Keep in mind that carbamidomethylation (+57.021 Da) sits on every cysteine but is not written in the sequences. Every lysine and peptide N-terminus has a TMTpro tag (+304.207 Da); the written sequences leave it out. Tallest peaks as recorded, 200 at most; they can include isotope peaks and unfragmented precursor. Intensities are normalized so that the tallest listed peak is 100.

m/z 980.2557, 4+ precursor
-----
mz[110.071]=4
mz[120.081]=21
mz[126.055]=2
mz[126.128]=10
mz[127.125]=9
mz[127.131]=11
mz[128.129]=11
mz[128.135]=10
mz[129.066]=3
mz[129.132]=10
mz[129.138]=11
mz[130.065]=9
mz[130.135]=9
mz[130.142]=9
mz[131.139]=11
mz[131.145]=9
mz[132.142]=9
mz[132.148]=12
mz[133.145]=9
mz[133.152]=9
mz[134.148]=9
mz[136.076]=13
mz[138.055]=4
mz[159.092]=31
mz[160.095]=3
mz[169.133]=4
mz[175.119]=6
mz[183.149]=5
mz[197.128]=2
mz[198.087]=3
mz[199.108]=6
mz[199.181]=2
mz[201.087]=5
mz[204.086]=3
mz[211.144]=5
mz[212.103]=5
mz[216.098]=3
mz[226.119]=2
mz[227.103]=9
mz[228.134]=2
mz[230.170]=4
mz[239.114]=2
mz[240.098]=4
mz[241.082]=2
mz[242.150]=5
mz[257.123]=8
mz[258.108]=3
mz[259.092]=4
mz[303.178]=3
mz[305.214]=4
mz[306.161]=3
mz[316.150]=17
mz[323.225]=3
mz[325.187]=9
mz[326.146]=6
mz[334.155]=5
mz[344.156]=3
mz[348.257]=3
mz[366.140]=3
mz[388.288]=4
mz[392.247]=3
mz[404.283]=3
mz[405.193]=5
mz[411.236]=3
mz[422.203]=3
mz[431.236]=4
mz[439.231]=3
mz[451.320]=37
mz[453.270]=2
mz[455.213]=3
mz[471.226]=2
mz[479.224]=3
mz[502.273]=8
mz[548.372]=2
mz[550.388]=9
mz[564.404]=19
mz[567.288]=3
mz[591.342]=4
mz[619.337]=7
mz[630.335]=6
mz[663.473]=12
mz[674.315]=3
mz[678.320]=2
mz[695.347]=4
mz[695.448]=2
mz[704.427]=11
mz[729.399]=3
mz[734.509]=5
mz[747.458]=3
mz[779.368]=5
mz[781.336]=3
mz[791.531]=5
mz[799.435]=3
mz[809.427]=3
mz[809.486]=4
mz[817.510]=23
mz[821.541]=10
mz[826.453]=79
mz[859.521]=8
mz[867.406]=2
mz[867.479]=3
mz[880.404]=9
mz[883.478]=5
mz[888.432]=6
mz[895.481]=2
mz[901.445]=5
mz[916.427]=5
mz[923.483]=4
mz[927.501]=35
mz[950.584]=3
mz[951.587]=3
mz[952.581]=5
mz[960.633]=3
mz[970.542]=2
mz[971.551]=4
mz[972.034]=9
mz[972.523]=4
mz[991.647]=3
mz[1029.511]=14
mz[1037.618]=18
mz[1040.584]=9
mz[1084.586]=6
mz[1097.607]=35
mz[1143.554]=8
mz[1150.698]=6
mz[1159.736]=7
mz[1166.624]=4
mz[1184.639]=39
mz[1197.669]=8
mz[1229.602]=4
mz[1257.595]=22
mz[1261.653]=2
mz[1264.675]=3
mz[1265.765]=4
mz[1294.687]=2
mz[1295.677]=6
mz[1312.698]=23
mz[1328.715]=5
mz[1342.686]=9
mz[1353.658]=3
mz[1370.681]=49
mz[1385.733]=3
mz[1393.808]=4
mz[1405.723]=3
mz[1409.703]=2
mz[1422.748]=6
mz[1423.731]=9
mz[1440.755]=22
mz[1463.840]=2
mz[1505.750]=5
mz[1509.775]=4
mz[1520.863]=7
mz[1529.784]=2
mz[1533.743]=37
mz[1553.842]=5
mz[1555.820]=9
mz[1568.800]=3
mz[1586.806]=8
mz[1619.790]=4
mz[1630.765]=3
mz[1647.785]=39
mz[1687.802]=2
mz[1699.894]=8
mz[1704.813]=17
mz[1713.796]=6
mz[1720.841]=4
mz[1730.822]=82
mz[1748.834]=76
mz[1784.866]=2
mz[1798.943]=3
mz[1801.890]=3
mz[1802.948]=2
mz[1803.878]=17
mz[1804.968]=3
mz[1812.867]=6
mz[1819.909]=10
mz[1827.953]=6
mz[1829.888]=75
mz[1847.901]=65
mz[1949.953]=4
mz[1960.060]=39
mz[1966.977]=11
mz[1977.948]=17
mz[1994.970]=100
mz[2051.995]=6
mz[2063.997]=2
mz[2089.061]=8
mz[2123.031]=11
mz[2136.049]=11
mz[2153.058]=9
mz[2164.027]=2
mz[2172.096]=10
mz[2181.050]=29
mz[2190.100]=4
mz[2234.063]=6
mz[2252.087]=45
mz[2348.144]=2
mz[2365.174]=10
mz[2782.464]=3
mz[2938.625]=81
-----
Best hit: QADCHINNLYNTVFWALIQQSGLTPVQAQQR, near certain, 99%
Calculated mass: 3916.9967 Da
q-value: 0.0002
Order not shown by the fragments: Q1-D3
Peak annotations:
H immonium	110.071
F immonium	120.081
reporter ion	126.128
reporter ion	127.125
reporter ion	127.131
reporter ion	128.129
reporter ion	128.135
reporter ion	129.132
reporter ion	129.138
reporter ion	130.135
reporter ion	130.142
reporter ion	131.139
reporter ion	131.145
reporter ion	132.142
reporter ion	132.148
reporter ion	133.145
reporter ion	133.152
reporter ion	134.148
Y immonium	136.076
W immonium	159.092
W immonium isotope	160.095
int PV-CO	169.133
y1	175.119
int PV	197.128
int NT-H2O	198.087
int TP	199.108
int NT	216.098
int IN	228.134
int IQ	242.150
int QQ	257.123
y2	303.178
whole tag	305.214
int FW-CO	306.161
int PVQ	325.187
int QQS-H2O	326.146
int FW	334.155
int QQS	344.156
int FWA	405.193
y3	431.236
y4	502.273
a3	591.342
b3	619.337
y5	630.335
y6	729.399
b4	779.368
y7-NH3	809.427
y7	826.453
a5	888.432
b5	916.427
y8	927.501
b6	1029.511
y9	1040.584
y10	1097.607
b7	1143.554
y11-H2O	1166.624
y11	1184.639
a8	1229.602
b8	1257.595
y12-H2O	1294.687
y12-NH3	1295.677
y12	1312.698
a9	1342.686
b9-NH3	1353.658
b9	1370.681
y13-H2O	1422.748
y13-NH3	1423.731
y13	1440.755
a10	1505.750
b10	1533.743
y14	1553.842
b25-NH3^2+	1586.806
a11	1619.790
b11-NH3	1630.765
b11	1647.785
a12	1720.841
b12-H2O	1730.822
b12	1748.834
a13	1819.909
b13-H2O	1829.888
b13	1847.901
a14	1966.977
b14-NH3	1977.948
b14	1994.970
a15	2153.058
b15-NH3	2164.027
b15	2181.050
b16-H2O	2234.063
b16	2252.087
b17-NH3	2348.144
b17	2365.174

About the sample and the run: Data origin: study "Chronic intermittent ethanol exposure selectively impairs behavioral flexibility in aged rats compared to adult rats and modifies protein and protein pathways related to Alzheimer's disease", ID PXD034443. organism=Rattus norvegicus. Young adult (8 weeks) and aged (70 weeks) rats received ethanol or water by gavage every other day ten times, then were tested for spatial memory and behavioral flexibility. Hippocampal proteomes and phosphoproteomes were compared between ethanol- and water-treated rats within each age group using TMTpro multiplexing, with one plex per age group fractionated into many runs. The sample: material: hippocampus; time: young adult (8 weeks old at start); tmt mix: ethanol gavage and water gavage rats; fraction: 23. Protein cleavage by trypsin. Instrument of acquisition: Q Exactive HF.